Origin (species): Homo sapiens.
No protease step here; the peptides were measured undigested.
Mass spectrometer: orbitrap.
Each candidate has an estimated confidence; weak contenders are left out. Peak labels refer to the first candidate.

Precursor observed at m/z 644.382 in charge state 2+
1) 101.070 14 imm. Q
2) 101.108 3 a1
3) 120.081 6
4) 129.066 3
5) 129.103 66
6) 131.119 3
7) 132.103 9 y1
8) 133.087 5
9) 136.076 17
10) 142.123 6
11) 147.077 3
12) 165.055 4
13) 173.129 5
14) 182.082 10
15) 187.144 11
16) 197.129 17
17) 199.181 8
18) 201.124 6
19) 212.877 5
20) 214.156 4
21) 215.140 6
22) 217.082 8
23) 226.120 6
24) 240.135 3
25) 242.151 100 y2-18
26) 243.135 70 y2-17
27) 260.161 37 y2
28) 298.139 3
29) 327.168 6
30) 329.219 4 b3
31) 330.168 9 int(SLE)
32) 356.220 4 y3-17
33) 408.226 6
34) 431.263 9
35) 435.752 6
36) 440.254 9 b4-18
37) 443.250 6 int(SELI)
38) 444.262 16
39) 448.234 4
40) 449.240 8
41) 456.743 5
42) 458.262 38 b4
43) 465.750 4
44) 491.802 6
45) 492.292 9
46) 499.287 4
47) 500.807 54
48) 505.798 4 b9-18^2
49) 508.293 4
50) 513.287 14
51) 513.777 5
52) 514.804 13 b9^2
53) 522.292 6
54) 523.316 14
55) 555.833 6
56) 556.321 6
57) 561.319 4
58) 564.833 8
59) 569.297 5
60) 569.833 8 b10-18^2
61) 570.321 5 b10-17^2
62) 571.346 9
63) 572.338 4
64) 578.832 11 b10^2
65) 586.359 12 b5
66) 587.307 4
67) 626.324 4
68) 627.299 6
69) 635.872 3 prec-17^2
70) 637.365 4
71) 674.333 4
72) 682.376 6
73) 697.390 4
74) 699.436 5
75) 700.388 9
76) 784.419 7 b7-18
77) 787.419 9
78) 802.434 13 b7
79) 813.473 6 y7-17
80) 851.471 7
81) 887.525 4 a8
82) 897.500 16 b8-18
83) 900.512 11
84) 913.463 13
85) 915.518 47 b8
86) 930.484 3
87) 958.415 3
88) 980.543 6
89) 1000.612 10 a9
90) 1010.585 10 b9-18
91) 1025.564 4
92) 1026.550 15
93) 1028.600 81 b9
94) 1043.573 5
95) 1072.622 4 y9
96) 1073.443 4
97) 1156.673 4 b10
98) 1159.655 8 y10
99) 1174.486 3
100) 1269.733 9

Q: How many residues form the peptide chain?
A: A total of 11 residues.

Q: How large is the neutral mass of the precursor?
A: 1286.749 Da, where the mass equals 2 times (m/z − 1.00728).

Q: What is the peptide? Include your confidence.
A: KSLEKSELIQL - 99%

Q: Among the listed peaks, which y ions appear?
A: y1, y2, y9 and y10.

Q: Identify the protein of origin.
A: Exocyst complex component 7 (EXOC7, Q9UPT5), residues 586 to 596.